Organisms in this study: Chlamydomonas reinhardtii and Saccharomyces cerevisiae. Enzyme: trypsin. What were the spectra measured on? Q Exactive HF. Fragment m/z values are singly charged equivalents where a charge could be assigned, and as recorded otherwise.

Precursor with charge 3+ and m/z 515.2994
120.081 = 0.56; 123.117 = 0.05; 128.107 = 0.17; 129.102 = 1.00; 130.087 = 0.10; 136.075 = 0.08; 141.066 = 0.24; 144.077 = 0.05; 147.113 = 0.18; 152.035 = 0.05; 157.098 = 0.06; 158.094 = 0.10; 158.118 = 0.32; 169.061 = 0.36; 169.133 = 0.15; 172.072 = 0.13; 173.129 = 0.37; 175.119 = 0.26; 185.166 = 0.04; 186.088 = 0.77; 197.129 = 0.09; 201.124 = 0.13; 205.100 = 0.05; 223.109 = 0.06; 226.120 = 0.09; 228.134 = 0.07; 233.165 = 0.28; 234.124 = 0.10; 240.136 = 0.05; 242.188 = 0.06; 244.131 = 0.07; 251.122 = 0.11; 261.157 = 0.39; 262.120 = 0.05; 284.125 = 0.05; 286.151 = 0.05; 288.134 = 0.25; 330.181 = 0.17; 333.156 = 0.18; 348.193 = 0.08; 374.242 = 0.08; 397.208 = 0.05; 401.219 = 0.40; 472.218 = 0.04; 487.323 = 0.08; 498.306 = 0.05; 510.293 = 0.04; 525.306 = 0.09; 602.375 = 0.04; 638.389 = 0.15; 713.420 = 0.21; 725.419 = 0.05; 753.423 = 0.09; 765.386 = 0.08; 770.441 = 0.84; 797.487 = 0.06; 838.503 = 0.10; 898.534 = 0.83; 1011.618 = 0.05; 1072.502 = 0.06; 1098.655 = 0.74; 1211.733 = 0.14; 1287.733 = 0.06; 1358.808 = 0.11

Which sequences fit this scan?
ANFISIKGPELLNK
Conf.: secure, 99%

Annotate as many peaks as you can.
120.081 = immonium F; 129.102 = y(1)-H2O; 130.087 = y(1)-NH3; 147.113 = y(1); 158.094 = a(2); 169.061 = b(2)-NH3; 173.129 = int IS-CO; 186.088 = b(2); 201.124 = int IS; 228.134 = int LN; 234.124 = int NF-CO; 242.188 = int IK; 244.131 = y(2)-NH3; 261.157 = y(2); 262.120 = int NF; 284.125 = int GPE; 330.181 = int FIS-H2O; 333.156 = b(3); 348.193 = int FIS; 374.242 = y(3); 397.208 = int GPEL; 487.323 = y(4); 713.420 = y(6); 753.423 = y(7)-NH3; 770.441 = y(7); 898.534 = y(8); 1011.618 = y(9); 1098.655 = y(10); 1211.733 = y(11); 1358.808 = y(12)